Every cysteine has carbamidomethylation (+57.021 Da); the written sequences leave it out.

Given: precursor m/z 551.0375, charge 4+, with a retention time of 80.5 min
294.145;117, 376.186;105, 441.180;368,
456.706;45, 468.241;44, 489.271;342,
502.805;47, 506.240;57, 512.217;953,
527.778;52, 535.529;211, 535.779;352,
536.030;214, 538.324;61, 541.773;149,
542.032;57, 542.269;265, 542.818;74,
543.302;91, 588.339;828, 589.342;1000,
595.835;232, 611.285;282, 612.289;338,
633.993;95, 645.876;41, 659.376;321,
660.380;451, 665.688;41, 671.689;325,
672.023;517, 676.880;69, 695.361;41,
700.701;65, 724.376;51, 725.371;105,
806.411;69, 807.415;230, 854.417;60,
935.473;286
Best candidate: TSLAHSEADVDATIAAARRVF
Confidence in the match: 0.90
Theoretical neutral mass: 2200.1236 Da; Error: -1.2 ppm; Matched intensity: 16%; Bonds covered: 7 of 20; Taxon: Chlamydomonas reinhardtii; Neutral mass: 2200.121 Da; Residues the ladder does not order: A4-D9, T13-F21
Peak assignments: [(456.706, "b9++"), (502.805, "y9++"), (506.240, "b10++"), (538.324, "y10++"), (595.835, "y11++"), (633.993, "y18+++"), (671.689, "y19+++"), (672.023, "y19+++ 13C"), (700.701, "y20+++")]

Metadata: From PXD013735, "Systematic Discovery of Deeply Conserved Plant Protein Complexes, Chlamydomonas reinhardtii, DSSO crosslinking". Taxon: Chlamydomonas reinhardtii. Recorded for this sample: run type: fraction series; strain: UTEX 90; material: whole-cell native extract; treatment: DSSO crosslinking (0.5 mM, 1 hour); extract: size exclusion chromatography fraction of native extract; fraction: SEC fraction 14. Proteins were proteolysed with chymotrypsin. Instrument = Orbitrap Fusion Lumos; fragmentation = CID.